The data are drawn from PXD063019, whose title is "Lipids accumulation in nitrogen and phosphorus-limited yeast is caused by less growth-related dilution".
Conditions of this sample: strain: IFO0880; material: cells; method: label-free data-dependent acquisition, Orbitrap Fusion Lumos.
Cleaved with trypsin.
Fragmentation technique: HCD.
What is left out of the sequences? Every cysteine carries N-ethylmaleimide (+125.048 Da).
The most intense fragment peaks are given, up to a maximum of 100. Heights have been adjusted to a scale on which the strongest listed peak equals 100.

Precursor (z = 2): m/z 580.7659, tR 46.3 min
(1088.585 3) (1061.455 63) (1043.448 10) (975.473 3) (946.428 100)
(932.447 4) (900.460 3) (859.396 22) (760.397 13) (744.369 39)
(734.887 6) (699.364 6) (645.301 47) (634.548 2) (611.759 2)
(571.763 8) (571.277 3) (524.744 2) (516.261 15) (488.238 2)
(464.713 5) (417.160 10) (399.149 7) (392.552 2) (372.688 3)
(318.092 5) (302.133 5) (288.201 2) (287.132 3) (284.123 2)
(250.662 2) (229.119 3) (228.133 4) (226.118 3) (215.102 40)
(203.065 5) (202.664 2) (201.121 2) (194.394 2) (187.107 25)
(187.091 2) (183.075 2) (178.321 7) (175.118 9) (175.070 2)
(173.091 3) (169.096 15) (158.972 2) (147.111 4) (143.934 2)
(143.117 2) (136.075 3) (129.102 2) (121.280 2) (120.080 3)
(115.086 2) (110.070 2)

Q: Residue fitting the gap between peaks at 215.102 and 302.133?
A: The step is 87.031; serine (S) has residue mass 87.032 and matches it.

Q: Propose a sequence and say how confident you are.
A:
#1 VDSDVECLR, 0.99

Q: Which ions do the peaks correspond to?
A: 175.070 int. DS-CO | 175.118 y1 | 187.107 a2 | 201.121 int. VE-CO | 203.065 int. DS | 215.102 b2 | 229.119 int. VE | 284.123 b3-H2O | 288.201 y2 | 302.133 b3 | 318.092 int. DSD | 372.688 y5 2+ | 399.149 b4-H2O | 417.160 b4 | 464.713 y7-H2O 2+ | 516.261 y3 | 571.763 parent-H2O 2+ | 645.301 y4 | 744.369 y5 | 859.396 y6 | 946.428 y7 | 1043.448 y8-H2O | 1061.455 y8

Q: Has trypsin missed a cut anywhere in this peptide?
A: None were missed.

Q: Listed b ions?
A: b2, b3 and b4.

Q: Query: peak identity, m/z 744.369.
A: Ion: y5. m/z: 744.369. Corresponds to the last 5 residues (VECLR), charge 1+.

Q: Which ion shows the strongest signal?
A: m/z: 946.428 | Ion: y7 | Description: the last 7 residues (SDVECLR), charge 1+